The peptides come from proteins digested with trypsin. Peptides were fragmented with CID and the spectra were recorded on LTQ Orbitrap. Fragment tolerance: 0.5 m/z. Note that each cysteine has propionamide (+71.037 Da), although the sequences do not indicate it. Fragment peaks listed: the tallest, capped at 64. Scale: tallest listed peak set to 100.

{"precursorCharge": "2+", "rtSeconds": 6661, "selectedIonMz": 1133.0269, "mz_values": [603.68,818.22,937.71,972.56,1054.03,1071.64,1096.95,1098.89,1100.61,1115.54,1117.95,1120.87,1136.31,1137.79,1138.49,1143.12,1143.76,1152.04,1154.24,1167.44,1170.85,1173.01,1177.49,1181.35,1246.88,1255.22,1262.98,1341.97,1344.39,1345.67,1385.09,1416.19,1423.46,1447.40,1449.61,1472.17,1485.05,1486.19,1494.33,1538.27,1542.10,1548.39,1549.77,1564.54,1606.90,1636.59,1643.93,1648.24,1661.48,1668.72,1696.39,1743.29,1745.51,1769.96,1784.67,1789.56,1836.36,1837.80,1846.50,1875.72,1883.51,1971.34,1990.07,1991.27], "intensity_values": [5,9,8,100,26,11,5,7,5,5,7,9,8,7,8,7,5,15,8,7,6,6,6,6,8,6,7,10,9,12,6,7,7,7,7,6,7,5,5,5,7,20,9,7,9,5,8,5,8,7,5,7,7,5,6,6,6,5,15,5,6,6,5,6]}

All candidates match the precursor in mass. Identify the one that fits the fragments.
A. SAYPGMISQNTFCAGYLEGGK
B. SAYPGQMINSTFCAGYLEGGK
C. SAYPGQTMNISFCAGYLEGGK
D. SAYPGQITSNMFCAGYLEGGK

Answer: D (SAYPGQITSNMFCAGYLEGGK).

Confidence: high
Marked peaks: 972.56 = y18(2+), 1054.03 = y19(2+), 1548.39 = y14, 1846.50 = y17, 818.22 = b8, 1661.48 = y15, 1745.51 = b16-NH3, 1447.40 = y13, 1789.56 = y16, 1875.72 = b17